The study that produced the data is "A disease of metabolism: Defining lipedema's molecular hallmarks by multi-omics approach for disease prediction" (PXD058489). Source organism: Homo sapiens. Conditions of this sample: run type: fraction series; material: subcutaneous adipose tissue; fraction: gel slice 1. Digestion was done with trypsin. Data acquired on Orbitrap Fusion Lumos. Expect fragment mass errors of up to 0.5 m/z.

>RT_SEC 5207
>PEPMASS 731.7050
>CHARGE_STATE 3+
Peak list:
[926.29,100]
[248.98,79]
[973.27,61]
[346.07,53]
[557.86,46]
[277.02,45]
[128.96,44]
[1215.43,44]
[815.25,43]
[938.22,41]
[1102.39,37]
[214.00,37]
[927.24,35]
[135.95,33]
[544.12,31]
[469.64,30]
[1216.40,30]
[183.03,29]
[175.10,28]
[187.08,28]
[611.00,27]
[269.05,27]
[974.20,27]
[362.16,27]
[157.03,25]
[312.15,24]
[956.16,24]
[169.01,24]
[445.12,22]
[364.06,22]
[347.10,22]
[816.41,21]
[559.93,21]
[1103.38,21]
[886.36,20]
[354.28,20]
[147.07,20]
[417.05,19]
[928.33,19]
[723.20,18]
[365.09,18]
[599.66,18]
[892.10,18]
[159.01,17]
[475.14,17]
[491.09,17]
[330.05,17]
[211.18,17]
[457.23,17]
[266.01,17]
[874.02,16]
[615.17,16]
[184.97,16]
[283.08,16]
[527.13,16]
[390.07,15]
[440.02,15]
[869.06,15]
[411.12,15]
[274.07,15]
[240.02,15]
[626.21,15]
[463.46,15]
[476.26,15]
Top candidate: M(+15.99)GSHEPTISPLTPVSVSPANR
Conf.: very likely, 90%
Also possible: n/a
Calculated mass: 2192.0896 Da; Mass error: +1.6 ppm; Bond coverage: 6 of 20; From protein: Aquaporin-7 (AQP7, O14520); Position in protein: 304-324; Precursor neutral mass: 2192.093 Da; Order not fixed by the main ion series: M1-E5, P6-S9, P10-T12, P13-V16, P18-N20
Fragment annotation:
y1-H2O: 157.03
y1: 175.10
y4-NH3: 440.02
y4: 457.23
b10²⁺ or y5-NH3: 527.13
y5: 544.12
b5: 557.86
y6-NH3: 626.21
b14-H2O²⁺: 723.20
b17²⁺ or b8: 869.06
y9: 926.29
y9 isotope: 927.24
b9-H2O: 938.22
b9: 956.16